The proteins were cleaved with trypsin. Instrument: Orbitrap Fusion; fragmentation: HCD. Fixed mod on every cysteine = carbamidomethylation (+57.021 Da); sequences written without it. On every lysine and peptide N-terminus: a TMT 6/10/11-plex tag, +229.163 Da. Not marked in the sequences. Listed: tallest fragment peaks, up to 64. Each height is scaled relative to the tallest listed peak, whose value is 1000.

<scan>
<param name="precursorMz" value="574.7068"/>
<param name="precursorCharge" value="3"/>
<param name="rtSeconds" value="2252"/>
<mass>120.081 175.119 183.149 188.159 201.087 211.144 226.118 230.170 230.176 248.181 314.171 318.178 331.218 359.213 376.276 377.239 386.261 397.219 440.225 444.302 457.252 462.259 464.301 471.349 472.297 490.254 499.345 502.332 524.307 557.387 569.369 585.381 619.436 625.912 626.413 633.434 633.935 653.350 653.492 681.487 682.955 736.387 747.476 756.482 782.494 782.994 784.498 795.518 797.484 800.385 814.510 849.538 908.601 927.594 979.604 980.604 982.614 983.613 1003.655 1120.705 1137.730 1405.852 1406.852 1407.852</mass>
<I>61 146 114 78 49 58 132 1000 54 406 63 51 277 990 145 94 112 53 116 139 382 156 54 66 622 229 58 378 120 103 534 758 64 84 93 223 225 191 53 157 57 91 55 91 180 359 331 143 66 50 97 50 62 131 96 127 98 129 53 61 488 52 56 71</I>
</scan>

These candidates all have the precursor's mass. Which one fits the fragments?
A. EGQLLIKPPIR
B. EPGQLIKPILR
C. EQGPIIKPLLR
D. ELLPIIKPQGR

Answer: D

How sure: secure, 99%
Peaks accounted for: {"175.119": "y1 +R", "457.252": "y4 +PQG", "814.510": "y5 +K", "927.594": "y6 +I", "464.301": "y6 2+", "1137.730": "y8 +PI", "569.369": "y8 2+", "625.912": "y9 2+ +L", "359.213": "b1 +E", "472.297": "b2 +L", "585.381": "b3 +L", "795.518": "b5 +PI", "908.601": "b6 +I", "633.434": "b7 2+ +K", "440.225": "y4-NH3", "797.484": "y5-NH3", "1120.705": "y8-NH3", "331.218": "a1", "444.302": "a2", "557.387": "a3", "183.149": "internal LP-CO", "211.144": "internal LP", "226.118": "internal PQ", "471.349": "internal IK", "681.487": "internal PIIK", "230.170": "tag ion", "626.413": "y9 2+ 13C", "633.935": "b7 2+ 13C"}